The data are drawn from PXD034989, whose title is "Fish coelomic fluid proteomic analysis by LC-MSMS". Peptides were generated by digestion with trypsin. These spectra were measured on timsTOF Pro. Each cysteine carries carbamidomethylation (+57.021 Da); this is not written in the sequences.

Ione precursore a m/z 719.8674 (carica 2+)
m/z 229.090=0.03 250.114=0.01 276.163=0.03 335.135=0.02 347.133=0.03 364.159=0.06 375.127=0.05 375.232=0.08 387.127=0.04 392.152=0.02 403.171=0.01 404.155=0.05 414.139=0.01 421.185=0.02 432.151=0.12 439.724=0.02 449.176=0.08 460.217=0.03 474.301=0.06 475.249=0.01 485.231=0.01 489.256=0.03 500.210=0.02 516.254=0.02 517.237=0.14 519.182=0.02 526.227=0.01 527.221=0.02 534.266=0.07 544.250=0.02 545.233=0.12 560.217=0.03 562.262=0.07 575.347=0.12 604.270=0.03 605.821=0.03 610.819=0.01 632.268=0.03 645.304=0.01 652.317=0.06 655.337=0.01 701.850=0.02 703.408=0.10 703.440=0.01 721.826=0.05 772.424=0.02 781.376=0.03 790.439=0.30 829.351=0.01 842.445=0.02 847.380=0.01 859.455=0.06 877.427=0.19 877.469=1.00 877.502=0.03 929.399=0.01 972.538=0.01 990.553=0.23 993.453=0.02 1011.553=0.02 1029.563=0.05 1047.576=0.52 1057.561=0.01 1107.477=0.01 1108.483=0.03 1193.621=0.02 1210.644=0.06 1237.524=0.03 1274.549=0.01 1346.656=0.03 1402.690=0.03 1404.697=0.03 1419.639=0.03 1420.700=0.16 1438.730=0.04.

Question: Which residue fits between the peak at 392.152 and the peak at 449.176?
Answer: The distance between the peaks is 57.024, which fits the residue mass of glycine (G), 57.021.

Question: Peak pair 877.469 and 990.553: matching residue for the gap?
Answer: The gap comes to 113.084. The residue that fits is leucine or isoleucine (L/I), residue mass 113.084.

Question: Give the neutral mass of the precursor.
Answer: 1437.720 Da = 2 × (m/z − 1.00728).

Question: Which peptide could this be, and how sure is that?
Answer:
1. GGNYGISSQTVVTR, high

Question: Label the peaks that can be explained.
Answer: 229.09 = b3, 276.16 = y2, 335.14 = int. GNY, 364.16 = a4, 375.13 = b4-NH3, 375.23 = y3, 392.15 = b4, 432.15 = b5-NH3, 449.18 = b5, 474.30 = y4, 534.27 = a6, 544.25 = b6-H2O, 545.23 = b6-NH3, 562.26 = b6, 575.35 = y5, 605.82 = y11++, 632.27 = b7-NH3, 703.41 = y6, 772.42 = y7-H2O, 790.44 = y7, 859.46 = y8-H2O, 877.47 = y8, 972.54 = y9-H2O, 990.55 = y9, 1029.56 = y10-H2O, 1047.58 = y10, 1193.62 = y11-NH3, 1210.64 = y11, 1438.73 = p
Further peaks fit a co-eluting peptide: VTEDDPQYWQR, charge 2, m/z 718.82; its peaks: 489.26 = y3, 560.22 = b5, 652.32 = y4, 877.43 = y6, 1107.48 = y8